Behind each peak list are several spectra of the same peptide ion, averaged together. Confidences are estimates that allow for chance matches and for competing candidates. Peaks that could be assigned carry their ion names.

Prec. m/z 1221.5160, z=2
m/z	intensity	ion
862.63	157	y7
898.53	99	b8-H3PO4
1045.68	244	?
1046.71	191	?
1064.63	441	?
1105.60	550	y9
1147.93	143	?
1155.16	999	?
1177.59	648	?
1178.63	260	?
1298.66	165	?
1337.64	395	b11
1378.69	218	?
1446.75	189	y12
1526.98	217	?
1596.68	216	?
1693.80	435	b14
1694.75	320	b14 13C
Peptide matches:
- VSNMEMHS(ph)NNIENISNC(cam)IQK, 30%
- VS(ph)NMEMHSNNIENISNC(cam)IQK, 25%

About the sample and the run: Sample organism: Plasmodium falciparum. How were the ions fragmented? By CID. Fragment tolerance: 0.5 m/z.